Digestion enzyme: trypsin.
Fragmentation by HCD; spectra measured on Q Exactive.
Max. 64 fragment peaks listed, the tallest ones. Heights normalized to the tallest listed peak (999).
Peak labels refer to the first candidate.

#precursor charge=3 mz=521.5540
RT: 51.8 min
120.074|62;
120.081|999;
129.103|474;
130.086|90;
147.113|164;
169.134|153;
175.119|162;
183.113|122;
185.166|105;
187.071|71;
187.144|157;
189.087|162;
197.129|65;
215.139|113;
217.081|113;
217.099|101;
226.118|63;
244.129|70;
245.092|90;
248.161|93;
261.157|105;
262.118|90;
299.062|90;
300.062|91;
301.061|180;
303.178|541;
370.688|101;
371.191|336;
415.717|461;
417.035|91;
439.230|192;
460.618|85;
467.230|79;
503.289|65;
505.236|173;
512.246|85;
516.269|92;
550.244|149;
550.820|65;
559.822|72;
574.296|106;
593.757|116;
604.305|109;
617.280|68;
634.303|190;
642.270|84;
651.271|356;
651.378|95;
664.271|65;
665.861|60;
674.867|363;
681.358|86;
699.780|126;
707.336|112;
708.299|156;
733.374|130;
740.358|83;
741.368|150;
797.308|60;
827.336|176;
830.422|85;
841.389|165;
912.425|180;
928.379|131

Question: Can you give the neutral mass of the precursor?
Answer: 1561.640 Da, obtained as 3 × (m/z − 1.00728).

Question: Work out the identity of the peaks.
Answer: 175.119 y1 | 303.178 y2 | 505.236 y4 | 604.305 y5 | 741.368 y6 | 371.191 y6²⁺ | 550.244 y10²⁺ | 593.757 y11²⁺ | 651.271 y12²⁺ | 708.299 y13²⁺ | 262.118 b2 | 642.270 y12-H2O²⁺ | 699.780 y13-NH3²⁺ | 245.092 b2-NH3 | 120.081 immonium F

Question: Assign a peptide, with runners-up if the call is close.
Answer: FNDSGEGDHVSDQR, 99%

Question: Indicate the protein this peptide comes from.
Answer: Probable ATP-dependent RNA helicase DHR2 (DHR2, P36009), residues 42 to 55.

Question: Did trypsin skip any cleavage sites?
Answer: No missed cleavages.

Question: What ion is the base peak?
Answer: The identity of the m/z 120.081 peak is immonium F: the immonium ion of phenylalanine.